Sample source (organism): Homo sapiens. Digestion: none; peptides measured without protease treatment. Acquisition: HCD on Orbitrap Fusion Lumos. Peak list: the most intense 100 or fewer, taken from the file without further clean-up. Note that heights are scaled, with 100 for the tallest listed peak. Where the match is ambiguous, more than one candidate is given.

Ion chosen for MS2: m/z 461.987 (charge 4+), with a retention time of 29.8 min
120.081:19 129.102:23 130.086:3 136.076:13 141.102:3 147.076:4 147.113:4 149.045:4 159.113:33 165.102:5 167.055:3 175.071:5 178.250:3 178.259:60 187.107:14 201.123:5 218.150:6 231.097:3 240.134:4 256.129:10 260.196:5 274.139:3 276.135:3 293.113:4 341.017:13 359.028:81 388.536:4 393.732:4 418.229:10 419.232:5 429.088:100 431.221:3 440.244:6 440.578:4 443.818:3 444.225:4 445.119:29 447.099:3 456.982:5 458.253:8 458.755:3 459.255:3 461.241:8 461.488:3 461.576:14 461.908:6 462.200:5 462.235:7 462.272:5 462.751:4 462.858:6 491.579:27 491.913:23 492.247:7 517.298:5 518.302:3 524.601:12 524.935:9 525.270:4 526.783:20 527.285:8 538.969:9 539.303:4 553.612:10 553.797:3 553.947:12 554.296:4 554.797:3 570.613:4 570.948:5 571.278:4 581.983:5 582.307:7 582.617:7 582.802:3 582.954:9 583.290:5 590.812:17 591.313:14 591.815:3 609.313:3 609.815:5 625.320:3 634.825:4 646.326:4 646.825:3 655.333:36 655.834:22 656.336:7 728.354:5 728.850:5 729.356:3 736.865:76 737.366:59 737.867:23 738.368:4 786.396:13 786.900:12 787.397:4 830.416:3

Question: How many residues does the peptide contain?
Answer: Length: 16 residues.

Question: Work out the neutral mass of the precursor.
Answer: Mass (neutral) 1843.919 Da, computed as (m/z − 1.00728) × 4.

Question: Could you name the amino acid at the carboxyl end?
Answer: Arginine (R).

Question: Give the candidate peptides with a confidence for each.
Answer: VSSVYEQHESTPLRGR
Confidence: 0.99

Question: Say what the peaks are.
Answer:
130.086  y3+++
136.076  imm(Y)
159.113  a2
187.107  b2
256.129  b3-H2O
274.139  b3
393.732  y7++
458.253  y8++
458.755  y8++ isotope
459.255  y8++ 2nd isotope
491.579  y12+++
491.913  y12+++ isotope
492.247  y12+++ 2nd isotope
524.601  y13+++
524.935  y13+++ isotope
525.270  y13+++ 2nd isotope
526.783  y9++
527.285  y9++ isotope
553.612  y14+++
553.947  y14+++ isotope
582.617  y15+++
582.954  y15+++ isotope
583.290  y15+++ 2nd isotope
590.812  y10++
591.313  y10++ isotope
591.815  y10++ 2nd isotope
646.326  y11-H2O++
646.825  y11-H2O++ isotope
655.333  y11++
655.834  y11++ isotope
656.336  y11++ 2nd isotope
728.354  y12-NH3++
728.850  y12-NH3++ isotope
729.356  y12-NH3++ 2nd isotope
736.865  y12++
737.366  y12++ isotope
737.867  y12++ 2nd isotope
738.368  y12++ 3rd isotope
786.396  y13++
786.900  y13++ isotope
787.397  y13++ 2nd isotope

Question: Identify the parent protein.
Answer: Fibronectin (FN1, P02751), residues 1429 to 1444.

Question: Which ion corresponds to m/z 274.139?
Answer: The peak at m/z 274.139 is assigned to b3, which represents the first 3 residues (VSS), charge 1+.

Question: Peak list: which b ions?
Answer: b2 and b3.

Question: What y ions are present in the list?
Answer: y3, y7, y8, y9, y10, y11, y12, y13, y14 and y15.